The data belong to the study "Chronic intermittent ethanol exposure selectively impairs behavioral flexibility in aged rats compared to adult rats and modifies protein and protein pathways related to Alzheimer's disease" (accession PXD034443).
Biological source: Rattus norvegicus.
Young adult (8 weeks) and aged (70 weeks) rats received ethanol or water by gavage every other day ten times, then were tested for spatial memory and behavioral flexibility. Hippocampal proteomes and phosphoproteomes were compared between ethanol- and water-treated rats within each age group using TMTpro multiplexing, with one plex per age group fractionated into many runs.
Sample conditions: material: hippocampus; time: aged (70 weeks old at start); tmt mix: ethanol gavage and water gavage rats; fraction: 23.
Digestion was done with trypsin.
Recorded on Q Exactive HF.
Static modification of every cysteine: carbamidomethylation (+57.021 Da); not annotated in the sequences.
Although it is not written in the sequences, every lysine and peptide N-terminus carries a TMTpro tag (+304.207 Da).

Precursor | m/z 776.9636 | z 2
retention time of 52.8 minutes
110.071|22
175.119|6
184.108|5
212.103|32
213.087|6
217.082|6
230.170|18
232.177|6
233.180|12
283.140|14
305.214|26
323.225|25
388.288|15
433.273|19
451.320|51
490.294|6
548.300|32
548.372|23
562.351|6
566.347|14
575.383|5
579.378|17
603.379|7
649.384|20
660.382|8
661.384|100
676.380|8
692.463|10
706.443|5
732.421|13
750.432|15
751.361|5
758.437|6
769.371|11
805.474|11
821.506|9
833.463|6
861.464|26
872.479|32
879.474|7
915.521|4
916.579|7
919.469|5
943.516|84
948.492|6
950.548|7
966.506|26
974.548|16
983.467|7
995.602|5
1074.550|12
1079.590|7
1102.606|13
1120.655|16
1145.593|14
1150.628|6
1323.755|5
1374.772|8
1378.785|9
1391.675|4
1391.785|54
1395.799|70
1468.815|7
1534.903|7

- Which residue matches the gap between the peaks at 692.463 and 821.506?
  The gap equals 129.043 and corresponds to glutamate (E), which has a residue mass of 129.043.

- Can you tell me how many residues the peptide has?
  A total of 8 residues.

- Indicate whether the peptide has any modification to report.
  None.

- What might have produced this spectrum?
  QGLEELQK - 99%

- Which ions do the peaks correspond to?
  451.32: y1
305.21: tag ion
861.46: b5
433.27: b1
579.38: y2
974.55: b6
1120.66: y7
1102.61: b7
732.42: b4
692.46: y3
821.51: y4
603.38: b3
950.55: y5
833.46: a5
562.35: y2-NH3
490.29: b2
575.38: a3

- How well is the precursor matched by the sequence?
  The calculated m/z equals 776.9632; accordingly, the error equals +0.6 ppm.

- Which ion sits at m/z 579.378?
  Ion: y2. m/z: 579.378. Corresponds to the last 2 residues (QK), charge 1+.

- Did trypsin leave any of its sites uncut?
  No missed sites.